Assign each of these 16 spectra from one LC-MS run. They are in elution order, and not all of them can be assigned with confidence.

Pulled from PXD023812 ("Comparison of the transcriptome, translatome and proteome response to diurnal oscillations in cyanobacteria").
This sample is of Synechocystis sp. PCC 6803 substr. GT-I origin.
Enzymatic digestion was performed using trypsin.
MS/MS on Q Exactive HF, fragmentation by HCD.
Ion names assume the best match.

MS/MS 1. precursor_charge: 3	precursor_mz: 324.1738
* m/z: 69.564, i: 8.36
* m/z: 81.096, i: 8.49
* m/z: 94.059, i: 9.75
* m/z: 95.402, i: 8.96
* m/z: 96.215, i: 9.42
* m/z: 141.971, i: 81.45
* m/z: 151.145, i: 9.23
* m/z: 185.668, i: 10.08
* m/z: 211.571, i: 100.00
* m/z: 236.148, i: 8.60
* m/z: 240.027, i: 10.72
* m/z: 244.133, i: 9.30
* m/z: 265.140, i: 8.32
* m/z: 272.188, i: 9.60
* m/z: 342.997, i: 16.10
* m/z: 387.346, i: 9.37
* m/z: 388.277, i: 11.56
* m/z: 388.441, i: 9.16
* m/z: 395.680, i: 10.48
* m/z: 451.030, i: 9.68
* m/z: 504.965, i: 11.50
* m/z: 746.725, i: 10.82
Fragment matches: 244.133 is y4++
Proposed peptide: ANGQISPQR - 0.55

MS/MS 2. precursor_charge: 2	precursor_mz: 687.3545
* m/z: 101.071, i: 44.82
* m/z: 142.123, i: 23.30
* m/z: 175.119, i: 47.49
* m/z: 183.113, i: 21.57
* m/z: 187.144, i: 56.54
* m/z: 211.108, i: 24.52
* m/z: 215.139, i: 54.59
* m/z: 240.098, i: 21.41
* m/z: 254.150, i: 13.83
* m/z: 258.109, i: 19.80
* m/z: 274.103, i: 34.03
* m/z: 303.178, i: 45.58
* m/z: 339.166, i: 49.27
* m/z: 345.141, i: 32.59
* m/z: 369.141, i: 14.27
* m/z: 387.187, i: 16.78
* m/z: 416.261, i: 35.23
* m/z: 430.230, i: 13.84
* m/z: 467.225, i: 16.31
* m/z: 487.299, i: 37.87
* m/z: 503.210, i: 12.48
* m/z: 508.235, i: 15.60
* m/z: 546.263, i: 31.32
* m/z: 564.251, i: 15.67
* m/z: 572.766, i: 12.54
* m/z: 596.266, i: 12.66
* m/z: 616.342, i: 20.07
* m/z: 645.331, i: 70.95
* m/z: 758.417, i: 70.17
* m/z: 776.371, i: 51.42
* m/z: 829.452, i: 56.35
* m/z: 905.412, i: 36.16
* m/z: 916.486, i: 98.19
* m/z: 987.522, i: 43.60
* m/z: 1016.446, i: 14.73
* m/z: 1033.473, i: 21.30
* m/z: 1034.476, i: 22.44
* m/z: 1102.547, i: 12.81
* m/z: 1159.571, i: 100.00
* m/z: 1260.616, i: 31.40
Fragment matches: 175.119 is y1+ +R, 987.522 is y9+, 274.103 is b3+ +ASD, 387.187 is b4+ +I
Proposed peptide: ASDIVDPATNKSR - 0.45

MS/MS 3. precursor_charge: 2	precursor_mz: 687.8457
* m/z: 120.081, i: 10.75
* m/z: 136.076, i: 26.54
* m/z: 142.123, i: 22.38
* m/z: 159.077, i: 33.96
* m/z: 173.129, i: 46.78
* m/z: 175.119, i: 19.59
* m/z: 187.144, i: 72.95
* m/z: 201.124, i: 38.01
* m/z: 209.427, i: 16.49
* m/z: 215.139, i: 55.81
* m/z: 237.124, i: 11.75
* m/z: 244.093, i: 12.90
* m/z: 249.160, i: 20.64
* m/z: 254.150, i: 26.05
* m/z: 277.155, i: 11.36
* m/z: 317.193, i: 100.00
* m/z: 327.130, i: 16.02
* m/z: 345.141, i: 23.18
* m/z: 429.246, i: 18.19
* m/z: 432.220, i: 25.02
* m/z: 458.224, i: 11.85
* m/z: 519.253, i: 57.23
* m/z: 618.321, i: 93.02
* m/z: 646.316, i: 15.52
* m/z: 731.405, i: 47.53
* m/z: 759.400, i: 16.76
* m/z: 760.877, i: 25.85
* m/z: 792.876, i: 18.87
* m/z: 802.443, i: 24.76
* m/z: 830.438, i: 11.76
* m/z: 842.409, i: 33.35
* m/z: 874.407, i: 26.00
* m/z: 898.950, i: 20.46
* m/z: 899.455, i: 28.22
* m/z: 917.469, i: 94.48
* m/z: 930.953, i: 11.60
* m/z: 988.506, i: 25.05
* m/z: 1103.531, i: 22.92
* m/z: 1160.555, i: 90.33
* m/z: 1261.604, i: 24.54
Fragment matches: 175.119 is y1+ +R, 432.220 is y3+ +EQ, 1103.531 is y10+, 159.077 is b2+ +AS, 254.150 is b3-H2O+
Proposed peptide: ASLETAIADAEQR - 0.35

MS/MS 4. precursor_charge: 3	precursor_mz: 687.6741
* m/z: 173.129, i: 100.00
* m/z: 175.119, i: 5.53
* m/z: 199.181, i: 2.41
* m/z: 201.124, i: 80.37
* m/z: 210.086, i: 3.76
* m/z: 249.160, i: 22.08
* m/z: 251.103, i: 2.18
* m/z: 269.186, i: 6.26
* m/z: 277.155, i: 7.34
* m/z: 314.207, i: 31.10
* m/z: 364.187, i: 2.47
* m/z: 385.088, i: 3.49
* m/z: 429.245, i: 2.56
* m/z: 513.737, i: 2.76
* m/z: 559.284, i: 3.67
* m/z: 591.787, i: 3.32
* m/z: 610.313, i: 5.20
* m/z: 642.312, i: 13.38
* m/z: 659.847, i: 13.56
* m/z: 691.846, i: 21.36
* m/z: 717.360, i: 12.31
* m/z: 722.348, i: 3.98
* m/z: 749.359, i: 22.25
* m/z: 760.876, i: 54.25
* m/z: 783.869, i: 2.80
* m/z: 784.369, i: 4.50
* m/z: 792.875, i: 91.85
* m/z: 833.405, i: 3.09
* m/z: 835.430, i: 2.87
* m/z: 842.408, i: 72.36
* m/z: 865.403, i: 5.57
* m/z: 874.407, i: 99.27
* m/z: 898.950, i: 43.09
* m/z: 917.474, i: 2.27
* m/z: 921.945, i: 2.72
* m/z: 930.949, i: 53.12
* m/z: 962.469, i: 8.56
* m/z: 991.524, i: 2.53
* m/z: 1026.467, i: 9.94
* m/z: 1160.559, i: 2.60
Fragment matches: no assignments
Proposed peptide: unassigned

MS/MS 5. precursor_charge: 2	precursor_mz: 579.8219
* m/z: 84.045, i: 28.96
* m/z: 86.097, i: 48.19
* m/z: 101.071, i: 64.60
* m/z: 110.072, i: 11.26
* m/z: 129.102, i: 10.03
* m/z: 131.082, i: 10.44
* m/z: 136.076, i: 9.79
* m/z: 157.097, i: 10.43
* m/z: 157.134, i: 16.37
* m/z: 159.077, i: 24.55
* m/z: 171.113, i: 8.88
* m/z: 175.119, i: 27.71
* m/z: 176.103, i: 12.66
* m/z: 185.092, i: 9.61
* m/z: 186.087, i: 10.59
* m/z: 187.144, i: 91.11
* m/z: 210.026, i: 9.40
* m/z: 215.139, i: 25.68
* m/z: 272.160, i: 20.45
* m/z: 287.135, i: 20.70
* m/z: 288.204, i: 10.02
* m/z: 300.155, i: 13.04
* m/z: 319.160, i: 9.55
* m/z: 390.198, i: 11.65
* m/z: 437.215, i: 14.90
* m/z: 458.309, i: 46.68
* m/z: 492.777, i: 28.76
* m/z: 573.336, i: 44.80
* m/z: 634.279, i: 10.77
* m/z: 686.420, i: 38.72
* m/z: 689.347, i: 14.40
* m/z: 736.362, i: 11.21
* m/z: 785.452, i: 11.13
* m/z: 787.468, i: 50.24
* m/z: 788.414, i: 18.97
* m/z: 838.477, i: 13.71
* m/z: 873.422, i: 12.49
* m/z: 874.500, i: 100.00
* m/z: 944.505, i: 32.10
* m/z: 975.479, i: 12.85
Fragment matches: 175.119 is y1+ +R, 788.414 is y7+, 157.097 is b2+ +GV, 492.777 is y9-H2O++, 129.102 is a2+, 84.045 is Imm-Q-NH3, 86.097 is Imm-L/I, 101.071 is Imm-Q
Proposed peptide: GVTLSGGQRQR - 0.40

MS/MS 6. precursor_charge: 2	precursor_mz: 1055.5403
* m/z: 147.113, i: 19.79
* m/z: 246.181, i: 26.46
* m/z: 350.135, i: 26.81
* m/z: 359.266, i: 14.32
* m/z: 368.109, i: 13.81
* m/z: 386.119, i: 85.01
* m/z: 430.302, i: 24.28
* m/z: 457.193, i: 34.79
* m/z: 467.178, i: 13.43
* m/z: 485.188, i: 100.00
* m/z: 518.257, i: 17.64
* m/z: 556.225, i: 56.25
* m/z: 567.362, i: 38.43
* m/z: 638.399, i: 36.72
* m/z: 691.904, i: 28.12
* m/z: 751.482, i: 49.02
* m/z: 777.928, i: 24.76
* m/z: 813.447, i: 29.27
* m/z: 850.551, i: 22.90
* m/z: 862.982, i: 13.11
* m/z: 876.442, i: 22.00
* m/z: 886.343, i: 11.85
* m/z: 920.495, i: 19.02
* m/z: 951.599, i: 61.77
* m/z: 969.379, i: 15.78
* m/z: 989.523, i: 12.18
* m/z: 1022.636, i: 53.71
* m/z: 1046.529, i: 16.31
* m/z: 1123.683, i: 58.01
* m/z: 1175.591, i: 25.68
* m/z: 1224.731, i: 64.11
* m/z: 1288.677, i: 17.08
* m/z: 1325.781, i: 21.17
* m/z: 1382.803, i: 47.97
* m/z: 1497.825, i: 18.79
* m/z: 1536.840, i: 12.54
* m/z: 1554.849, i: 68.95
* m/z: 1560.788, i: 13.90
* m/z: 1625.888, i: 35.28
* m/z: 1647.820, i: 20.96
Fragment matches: no assignments
Proposed peptide: unknown
Several fragments fit a peptide of similar m/z: GEYLSGSQLDALSATVAEGNK (2+, m/z 1055.52): 147.113 is y1+, 350.135 is b3+, 518.257 is y5+, 876.442 is y9+, 989.523 is y10+, 1175.591 is y12+, 1288.677 is y13+, 1560.788 is y16+, 1647.820 is y17+

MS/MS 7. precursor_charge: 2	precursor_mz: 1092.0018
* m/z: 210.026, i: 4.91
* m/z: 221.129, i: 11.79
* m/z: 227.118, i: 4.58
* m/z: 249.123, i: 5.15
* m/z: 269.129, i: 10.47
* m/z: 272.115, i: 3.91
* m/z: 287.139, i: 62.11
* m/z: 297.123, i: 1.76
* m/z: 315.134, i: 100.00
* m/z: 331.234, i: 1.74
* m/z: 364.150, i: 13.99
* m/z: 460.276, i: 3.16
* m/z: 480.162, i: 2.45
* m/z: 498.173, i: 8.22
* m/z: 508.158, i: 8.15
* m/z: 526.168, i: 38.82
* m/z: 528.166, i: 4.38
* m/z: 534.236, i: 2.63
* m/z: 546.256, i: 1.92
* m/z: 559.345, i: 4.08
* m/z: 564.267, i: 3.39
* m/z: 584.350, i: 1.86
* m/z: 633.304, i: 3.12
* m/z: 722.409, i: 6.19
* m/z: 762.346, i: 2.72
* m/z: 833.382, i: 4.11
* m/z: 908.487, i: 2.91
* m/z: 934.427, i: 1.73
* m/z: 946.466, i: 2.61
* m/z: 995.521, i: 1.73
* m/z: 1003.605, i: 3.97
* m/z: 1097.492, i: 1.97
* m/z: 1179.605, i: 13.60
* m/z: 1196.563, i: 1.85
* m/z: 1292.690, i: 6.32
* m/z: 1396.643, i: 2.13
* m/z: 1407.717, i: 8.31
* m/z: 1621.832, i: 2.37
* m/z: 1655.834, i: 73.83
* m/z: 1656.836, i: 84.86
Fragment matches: no assignments
Proposed peptide: unassigned

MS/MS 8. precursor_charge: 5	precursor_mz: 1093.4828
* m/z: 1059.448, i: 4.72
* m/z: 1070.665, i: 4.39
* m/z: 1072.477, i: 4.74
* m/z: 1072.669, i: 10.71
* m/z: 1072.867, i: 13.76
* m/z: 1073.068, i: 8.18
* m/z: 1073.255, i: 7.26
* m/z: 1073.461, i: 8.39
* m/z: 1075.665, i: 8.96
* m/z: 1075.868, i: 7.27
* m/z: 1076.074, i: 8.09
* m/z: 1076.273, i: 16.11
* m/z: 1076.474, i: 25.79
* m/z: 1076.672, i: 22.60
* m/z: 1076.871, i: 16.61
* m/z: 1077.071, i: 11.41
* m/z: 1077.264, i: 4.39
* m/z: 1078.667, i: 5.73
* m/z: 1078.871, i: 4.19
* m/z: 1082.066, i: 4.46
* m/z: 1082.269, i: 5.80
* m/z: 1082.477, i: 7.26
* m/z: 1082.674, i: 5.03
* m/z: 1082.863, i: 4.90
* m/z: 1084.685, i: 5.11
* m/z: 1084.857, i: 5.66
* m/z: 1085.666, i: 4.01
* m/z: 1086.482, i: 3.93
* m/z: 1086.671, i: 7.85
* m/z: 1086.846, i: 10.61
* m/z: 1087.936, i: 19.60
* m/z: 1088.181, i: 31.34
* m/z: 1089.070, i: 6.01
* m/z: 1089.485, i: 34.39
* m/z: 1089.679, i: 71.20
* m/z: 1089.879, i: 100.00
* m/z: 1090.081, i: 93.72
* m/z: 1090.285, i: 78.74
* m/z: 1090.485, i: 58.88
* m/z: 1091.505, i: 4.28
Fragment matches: no assignments
Proposed peptide: unassigned

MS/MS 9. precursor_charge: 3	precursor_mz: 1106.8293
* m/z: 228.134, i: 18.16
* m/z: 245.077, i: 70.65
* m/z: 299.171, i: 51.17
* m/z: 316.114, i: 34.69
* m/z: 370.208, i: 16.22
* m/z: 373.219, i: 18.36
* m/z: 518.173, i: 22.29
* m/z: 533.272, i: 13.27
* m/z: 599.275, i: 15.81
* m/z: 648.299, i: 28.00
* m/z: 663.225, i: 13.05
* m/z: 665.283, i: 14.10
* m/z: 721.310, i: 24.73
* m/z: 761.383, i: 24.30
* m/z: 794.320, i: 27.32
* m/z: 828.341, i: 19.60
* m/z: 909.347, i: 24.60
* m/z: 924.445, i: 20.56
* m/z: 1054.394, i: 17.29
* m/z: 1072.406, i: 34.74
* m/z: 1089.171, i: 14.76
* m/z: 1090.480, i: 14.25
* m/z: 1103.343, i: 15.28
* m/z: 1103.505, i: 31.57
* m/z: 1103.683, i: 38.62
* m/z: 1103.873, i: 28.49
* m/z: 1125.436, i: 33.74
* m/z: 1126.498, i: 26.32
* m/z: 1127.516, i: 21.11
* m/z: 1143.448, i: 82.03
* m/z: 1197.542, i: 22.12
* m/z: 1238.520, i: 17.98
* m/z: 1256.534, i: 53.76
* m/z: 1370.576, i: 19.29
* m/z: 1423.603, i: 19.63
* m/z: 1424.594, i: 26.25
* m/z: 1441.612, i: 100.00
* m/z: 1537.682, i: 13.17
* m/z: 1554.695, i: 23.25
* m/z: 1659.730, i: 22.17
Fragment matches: no assignments
Proposed peptide: no reliable match

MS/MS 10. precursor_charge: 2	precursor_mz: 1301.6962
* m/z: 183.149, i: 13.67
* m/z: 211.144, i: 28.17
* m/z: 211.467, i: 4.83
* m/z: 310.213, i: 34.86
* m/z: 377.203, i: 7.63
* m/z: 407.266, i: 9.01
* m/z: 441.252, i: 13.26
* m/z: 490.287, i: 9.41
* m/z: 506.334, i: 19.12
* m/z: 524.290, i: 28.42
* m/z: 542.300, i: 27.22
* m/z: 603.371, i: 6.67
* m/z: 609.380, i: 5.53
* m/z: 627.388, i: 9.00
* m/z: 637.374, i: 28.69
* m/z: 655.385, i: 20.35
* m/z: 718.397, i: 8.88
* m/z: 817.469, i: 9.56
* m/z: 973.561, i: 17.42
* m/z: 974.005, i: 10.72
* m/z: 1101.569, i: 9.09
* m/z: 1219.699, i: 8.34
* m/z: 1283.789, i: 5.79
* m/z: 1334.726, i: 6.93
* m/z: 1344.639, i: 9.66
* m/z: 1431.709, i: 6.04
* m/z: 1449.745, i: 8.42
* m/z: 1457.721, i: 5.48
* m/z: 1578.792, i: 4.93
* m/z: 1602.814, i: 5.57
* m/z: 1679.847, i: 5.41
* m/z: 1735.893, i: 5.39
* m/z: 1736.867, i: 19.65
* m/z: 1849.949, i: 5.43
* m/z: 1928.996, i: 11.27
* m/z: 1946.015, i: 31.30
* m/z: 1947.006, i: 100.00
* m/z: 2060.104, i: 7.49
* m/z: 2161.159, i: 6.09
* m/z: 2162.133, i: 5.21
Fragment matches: no assignments
Proposed peptide: no reliable match

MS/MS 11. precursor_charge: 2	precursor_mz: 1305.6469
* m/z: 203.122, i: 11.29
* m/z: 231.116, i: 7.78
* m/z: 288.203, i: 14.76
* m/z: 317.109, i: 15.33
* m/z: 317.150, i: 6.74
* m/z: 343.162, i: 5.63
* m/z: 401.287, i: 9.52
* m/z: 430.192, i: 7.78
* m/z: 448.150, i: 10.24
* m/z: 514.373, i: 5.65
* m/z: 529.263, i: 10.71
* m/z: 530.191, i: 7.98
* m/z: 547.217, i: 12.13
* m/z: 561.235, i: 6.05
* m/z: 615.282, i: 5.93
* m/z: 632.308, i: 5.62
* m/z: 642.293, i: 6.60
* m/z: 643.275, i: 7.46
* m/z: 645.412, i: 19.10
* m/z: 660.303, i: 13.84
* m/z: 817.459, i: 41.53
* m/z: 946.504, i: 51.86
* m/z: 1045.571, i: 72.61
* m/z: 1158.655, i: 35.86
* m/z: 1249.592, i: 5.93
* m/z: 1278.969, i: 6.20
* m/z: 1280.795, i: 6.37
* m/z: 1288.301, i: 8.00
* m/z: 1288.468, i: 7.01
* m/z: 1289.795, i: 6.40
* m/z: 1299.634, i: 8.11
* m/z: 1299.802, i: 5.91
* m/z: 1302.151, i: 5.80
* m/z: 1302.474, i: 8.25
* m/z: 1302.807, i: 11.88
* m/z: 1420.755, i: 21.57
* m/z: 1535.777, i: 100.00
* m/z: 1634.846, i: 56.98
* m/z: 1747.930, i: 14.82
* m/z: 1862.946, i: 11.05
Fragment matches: no assignments
Proposed peptide: unknown

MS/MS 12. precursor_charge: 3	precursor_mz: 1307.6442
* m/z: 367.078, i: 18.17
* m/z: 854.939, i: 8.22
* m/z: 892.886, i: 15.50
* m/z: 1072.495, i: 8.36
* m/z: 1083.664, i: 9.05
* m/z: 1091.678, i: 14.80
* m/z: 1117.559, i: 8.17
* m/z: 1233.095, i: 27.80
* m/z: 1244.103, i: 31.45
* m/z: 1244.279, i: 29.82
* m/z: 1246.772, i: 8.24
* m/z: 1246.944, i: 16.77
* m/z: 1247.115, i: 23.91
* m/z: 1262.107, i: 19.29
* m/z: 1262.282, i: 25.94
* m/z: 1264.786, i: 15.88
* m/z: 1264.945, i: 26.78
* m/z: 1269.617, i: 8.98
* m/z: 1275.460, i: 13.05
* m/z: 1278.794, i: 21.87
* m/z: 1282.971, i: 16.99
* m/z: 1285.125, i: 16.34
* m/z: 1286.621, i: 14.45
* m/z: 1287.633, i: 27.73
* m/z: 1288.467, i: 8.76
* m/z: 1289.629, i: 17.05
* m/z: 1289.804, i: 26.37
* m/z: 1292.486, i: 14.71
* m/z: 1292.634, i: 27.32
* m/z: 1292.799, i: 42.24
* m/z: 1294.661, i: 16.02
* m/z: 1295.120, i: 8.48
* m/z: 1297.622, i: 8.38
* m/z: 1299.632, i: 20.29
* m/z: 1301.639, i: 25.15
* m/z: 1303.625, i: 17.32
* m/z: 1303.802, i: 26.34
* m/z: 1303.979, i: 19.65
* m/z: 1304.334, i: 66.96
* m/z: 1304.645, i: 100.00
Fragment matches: no assignments
Proposed peptide: unassigned

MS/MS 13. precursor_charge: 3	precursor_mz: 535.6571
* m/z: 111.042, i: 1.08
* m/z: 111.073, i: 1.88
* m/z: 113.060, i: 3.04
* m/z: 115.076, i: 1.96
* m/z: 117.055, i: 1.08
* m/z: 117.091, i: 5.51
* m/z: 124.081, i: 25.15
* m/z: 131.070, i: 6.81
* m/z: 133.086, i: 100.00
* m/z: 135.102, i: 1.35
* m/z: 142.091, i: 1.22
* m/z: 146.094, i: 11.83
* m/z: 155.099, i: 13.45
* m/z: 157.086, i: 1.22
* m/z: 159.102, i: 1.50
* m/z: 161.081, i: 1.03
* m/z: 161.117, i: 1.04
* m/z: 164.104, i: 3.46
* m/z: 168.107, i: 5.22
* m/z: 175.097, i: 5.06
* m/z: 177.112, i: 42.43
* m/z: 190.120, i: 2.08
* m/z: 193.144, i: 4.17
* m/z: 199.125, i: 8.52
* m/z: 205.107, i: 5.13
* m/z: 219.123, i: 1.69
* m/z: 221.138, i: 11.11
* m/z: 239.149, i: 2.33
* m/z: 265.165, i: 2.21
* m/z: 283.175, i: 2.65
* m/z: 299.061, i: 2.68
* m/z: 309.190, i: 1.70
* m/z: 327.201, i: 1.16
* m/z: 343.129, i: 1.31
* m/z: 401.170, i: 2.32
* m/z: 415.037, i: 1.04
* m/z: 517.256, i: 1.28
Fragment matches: no assignments
Proposed peptide: not identified

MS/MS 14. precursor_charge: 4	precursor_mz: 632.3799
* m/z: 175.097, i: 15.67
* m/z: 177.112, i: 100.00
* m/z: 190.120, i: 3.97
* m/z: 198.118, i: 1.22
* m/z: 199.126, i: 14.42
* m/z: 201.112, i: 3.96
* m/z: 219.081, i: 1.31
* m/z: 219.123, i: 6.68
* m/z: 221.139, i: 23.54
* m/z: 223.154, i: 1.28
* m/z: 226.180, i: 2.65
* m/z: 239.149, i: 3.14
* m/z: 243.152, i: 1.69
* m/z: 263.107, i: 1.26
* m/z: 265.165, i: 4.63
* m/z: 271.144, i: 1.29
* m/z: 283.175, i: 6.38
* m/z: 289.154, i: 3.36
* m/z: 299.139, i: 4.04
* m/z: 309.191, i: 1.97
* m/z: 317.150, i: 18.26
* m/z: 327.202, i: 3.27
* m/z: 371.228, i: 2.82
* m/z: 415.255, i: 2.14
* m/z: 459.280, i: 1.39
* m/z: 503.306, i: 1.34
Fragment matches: no assignments
Proposed peptide: no reliable match

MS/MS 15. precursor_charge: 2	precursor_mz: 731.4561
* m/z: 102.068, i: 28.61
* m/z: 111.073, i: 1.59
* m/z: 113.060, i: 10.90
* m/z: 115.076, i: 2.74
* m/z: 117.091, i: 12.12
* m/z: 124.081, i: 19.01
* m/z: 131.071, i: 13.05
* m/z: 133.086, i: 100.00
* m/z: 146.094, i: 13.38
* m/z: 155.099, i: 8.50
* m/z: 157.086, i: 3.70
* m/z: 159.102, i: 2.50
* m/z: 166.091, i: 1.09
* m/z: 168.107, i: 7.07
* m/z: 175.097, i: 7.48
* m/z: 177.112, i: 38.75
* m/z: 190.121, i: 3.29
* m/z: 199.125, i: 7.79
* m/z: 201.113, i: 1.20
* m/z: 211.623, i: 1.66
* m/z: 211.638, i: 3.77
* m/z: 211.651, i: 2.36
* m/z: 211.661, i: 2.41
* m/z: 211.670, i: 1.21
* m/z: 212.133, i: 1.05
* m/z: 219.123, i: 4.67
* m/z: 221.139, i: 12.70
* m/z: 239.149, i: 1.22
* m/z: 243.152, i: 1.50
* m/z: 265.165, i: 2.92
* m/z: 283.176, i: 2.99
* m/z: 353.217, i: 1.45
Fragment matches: no assignments
Proposed peptide: unidentified

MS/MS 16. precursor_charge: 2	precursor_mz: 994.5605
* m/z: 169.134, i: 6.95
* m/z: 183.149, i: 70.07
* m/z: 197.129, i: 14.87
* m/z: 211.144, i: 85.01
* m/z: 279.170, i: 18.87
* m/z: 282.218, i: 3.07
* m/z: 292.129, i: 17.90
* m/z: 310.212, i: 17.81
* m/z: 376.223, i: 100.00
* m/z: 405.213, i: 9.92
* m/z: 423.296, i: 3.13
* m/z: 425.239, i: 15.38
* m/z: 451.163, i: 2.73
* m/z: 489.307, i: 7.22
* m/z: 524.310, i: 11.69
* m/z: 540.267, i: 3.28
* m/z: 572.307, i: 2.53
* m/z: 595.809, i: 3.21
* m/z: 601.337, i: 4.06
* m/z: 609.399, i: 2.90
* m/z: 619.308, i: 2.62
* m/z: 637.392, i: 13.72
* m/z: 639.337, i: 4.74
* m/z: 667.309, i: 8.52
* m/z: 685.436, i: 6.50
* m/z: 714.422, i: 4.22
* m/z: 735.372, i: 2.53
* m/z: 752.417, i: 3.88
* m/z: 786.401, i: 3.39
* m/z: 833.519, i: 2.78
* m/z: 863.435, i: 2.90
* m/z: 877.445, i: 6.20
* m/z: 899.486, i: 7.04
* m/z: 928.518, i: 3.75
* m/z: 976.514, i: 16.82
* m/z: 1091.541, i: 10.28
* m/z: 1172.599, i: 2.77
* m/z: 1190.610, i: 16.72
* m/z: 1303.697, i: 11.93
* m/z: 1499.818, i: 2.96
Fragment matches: no assignments
Proposed peptide: no confident match